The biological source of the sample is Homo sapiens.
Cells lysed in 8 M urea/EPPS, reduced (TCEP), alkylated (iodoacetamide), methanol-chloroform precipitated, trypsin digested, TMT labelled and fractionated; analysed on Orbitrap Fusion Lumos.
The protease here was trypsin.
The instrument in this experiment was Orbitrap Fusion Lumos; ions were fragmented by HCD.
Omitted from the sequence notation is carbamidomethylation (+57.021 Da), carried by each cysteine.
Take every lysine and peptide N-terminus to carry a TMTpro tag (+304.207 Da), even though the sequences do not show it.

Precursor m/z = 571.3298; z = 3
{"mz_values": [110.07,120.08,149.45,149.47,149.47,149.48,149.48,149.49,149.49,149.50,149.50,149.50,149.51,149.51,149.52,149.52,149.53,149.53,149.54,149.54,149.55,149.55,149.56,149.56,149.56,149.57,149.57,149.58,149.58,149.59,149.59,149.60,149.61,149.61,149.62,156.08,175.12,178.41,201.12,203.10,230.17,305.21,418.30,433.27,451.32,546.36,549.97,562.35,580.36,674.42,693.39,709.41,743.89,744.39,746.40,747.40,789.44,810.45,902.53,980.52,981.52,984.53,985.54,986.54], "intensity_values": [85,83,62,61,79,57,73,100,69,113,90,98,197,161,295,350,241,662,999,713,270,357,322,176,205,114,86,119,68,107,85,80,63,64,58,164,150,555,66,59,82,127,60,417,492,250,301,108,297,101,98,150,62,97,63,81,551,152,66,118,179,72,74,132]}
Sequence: QLQDLTEEK - confident, 99%
Chemical formula: C62[13C]14H128N14[15N]4O25
Precursor error: +1.6 ppm
Protein: ERC protein 2 (ERC2, O15083)
Taxon: Homo sapiens
Fragment matches: 305.21 is tag ion; 433.27 is b1; 451.32 is y1; 546.36 is b2; 562.35 is y2-H2O; 580.36 is y2; 674.42 is b3; 709.41 is y3; 789.44 is b4; 810.45 is y4; 902.53 is b5